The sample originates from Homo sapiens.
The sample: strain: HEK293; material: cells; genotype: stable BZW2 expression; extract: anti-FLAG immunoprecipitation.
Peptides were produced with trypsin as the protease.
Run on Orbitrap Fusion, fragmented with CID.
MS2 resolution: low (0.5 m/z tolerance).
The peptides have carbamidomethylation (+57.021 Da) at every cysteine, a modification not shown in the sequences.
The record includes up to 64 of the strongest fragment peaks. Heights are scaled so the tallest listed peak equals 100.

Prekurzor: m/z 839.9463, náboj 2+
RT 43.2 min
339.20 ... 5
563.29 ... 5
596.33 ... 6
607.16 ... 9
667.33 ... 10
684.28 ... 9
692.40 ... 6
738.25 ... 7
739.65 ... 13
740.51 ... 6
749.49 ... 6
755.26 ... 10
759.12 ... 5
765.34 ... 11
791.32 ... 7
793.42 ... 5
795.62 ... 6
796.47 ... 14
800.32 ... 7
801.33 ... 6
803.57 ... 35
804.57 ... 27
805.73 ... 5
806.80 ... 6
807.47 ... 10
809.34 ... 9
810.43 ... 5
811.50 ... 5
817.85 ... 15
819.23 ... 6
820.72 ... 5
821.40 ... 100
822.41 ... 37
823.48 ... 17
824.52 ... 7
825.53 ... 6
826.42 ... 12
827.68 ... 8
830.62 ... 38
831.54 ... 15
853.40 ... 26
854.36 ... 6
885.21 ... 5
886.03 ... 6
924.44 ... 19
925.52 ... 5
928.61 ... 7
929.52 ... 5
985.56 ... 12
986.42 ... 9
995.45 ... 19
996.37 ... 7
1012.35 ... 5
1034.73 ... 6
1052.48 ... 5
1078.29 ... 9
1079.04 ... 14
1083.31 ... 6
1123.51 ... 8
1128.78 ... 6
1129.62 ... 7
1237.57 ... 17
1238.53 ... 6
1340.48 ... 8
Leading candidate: AEQINQAAGEASAVLAK(+8)
Confidence: very strong
Mods: a heavy SILAC label on K17 | Theoretical neutral mass: 1677.8777 Da | Explained intensity: 35% | Backbone bonds with an ion: 9 of 16 | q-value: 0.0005 | Measured neutral mass: 1677.878 Da
Identified fragments:
- y3, 339.20
- y6, 596.33
- y7, 667.33
- b6, 684.28
- b7-NH3, 738.25
- b7, 755.26
- y8, 796.47
- b8-NH3, 809.34
- b8-NH3+i, 810.43
- b8, 826.42
- p-H2O²⁺, 830.62
- y9, 853.40
- y9+i, 854.36
- y10, 924.44
- y10+i, 925.52
- y11, 995.45
- y11+i, 996.37
- b10, 1012.35
- b11, 1083.31
- y12, 1123.51
- y13, 1237.57
- y13+i, 1238.53
- b14, 1340.48